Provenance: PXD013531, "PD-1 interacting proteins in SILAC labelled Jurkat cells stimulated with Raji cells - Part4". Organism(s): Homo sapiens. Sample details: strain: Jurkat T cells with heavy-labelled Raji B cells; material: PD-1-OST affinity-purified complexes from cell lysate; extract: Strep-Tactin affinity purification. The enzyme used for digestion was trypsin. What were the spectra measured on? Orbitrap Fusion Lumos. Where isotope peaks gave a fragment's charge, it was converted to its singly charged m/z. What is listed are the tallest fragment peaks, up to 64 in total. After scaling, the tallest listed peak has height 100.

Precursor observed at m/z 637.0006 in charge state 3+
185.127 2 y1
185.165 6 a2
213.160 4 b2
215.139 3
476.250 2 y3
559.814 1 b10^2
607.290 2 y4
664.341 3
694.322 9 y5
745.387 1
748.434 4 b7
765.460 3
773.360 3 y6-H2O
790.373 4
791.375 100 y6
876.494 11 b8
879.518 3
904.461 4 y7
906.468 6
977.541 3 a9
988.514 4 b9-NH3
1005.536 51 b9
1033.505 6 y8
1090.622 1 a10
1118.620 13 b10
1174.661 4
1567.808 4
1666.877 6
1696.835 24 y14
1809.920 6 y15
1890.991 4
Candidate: VLSR[Label:13C(6)15N(4)]PNAQELPSMYQR[Label:13C(6)15N(4)] [very high, 99%]
Precursor mass error: +0.5 ppm | Bond coverage: 10 of 15